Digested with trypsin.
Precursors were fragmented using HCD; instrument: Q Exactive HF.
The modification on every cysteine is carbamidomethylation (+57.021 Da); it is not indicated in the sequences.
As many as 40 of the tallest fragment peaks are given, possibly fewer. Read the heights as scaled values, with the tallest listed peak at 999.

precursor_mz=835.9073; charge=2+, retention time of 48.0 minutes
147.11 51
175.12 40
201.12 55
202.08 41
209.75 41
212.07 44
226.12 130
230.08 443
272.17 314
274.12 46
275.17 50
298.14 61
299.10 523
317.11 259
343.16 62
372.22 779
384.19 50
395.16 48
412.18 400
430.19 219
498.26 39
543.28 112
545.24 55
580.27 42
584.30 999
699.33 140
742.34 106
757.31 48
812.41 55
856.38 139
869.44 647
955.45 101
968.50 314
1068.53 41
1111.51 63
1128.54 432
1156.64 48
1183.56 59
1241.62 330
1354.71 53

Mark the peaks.
y(1) (147.11); internal SL (201.12); a(2) (202.08); b(2)-H2O (212.07); internal PQ (226.12); b(2) (230.08); internal LC (274.12); y(2) (275.17); b(3)-H2O (299.10); b(3) (317.11); y(3) (372.22); b(4)-H2O (412.18); b(4) (430.19); b(5) (543.28); y(5) (584.30); y(6) (699.33); y(7) (812.41); y(8) (869.44); b(9)-NH3 (955.45); y(9) (968.50); y(10)-NH3 (1111.51); y(10) (1128.54); y(11) (1241.62); y(12) (1354.71)

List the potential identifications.
NDSLLCVGLDPDPQK [confident]

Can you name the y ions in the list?
y1, y2, y3, y5, y6, y7, y8, y9, y10, y11 and y12.

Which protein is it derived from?
Orotidine 5'-phosphate decarboxylase (pyrF, Q0K6Y9), residues 14 to 28.